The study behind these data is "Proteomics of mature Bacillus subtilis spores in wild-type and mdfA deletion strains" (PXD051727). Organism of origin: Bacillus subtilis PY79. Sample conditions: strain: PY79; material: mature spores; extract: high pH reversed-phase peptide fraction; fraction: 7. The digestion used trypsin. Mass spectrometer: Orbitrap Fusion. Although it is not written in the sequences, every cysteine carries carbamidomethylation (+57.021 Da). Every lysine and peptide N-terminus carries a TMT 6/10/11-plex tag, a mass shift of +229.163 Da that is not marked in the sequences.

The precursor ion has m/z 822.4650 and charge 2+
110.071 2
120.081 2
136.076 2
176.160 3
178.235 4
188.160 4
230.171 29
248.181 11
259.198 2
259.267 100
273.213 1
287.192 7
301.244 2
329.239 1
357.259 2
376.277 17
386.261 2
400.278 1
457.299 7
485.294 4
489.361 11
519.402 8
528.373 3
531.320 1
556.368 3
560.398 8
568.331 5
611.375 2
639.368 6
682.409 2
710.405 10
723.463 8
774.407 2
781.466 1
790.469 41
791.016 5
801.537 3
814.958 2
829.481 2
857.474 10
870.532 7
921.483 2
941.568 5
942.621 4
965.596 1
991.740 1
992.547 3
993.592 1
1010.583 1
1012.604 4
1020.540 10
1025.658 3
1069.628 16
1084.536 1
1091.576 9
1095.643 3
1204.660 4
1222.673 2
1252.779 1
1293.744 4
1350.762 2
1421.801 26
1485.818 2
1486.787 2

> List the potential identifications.
1. GPTM[Oxidation]AAFYALK	very high, 99%

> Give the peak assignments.
790.469 [p-CH4SO²⁺] | 230.171 [cleaved tag] | 376.277 [y1] | 489.361 [y2] | 857.474 [b7-CH4SO] | 710.405 [b6-CH4SO] | 1020.540 [b8-CH4SO] | 1091.576 [b9-CH4SO] | 723.463 [y4] | 560.398 [y3] | 287.192 [b1] | 457.299 [a3] | 870.532 [y5] | 639.368 [b5-CH4SO] | 568.331 [b4-CH4SO] | 941.568 [y6] | 1293.744 [y10-CH4SO] | 1204.660 [b10-CH4SO] | 485.294 [b3] | 1012.604 [y7] | 1095.643 [y8-CH4SO] | 120.081 [immonium F] | 259.198 [a1] | 774.407 [b6] | 136.076 [immonium Y] | 1084.536 [b8]